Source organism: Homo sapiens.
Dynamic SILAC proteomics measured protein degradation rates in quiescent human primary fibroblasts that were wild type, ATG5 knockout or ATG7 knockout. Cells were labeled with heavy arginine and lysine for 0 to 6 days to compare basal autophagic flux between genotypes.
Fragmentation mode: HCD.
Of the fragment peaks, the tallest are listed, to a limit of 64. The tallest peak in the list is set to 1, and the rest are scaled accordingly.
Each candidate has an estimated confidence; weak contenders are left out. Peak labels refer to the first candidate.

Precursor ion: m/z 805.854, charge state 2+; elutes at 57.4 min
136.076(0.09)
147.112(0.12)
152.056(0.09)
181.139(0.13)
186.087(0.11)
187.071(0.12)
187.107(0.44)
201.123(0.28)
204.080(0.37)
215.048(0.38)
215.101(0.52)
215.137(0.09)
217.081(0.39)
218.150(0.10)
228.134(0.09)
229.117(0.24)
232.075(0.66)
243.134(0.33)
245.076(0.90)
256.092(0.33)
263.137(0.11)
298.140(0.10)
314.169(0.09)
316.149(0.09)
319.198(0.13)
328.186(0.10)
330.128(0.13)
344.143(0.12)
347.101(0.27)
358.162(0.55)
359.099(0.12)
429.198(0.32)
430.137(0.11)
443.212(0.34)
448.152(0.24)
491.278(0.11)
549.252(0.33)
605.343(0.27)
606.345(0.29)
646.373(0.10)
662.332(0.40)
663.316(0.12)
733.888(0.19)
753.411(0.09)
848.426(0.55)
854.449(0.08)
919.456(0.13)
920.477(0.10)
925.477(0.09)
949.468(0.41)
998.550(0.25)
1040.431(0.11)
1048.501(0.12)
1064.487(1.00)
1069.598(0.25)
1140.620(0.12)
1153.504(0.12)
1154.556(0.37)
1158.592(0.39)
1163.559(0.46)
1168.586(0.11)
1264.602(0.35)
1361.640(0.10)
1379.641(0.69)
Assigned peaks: {"y1+": 147.112, "int VD-CO": 187.107, "y2-NH3+": 201.123, "a2+": 204.080, "int VD": 215.101, "int DT": 217.081, "y2+": 218.150, "int LD": 229.117, "b2+": 232.075, "int DTV-H2O": 298.140, "int DTV": 316.149, "y3+": 319.198, "int LDD": 344.143, "b3+": 347.101, "b4-H2O+": 430.137, "b4+": 448.152, "y5+": 549.252, "y6+": 662.332, "y7+": 848.426, "y8+": 949.468, "y9+": 1064.487, "y10+": 1163.559, "y11+": 1264.602, "y12-H2O+": 1361.640, "y12+": 1379.641}
Ranking:
1. AC(cam)DTVDTWLDDTAK - near certain
Modified residues: carbamidomethylation on C2
Elemental formula: C67H103N17O27S
Calculated mass: 1609.6930 Da
Explained intensity: 52%
Bonds covered: 11 of 13
Source protein: Cytoplasmic dynein 1 heavy chain 1 (DYNC1H1, Q14204)
Organism: Homo sapiens
Stretches of unproven order: A1-C2